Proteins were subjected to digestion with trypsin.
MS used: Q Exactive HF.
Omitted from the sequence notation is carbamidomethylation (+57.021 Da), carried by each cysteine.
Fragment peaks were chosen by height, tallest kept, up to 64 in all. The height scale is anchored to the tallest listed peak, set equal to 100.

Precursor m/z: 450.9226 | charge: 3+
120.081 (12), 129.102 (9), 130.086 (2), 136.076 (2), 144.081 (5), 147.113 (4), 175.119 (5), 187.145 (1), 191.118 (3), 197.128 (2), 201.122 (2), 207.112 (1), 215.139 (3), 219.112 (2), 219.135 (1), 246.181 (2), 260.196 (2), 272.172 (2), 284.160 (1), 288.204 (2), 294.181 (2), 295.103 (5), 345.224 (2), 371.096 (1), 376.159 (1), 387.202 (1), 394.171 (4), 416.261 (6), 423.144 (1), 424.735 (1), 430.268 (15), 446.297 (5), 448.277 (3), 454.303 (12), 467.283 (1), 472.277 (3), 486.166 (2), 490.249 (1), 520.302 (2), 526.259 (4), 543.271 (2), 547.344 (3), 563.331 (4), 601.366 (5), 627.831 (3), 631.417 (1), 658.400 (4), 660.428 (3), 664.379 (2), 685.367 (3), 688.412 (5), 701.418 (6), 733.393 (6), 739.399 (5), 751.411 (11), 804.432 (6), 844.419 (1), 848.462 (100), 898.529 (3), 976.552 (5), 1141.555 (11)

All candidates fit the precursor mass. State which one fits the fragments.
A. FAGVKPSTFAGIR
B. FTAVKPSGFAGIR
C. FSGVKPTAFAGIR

Choose A, FAGVKPSTFAGIR. Matching b and y ions: 11 for A, 6 for B and 5 for C.

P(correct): 0.99
Marked peaks: 120.081 [imm. F]; 175.119 [y1]; 191.118 [a2]; 219.112 [b2]; 288.204 [y2]; 345.224 [y3]; 416.261 [y4]; 424.735 [y8²⁺]; 563.331 [y5]; 664.379 [y6]; 733.393 [y7-H2O]; 751.411 [y7]; 848.462 [y8]; 976.552 [y9]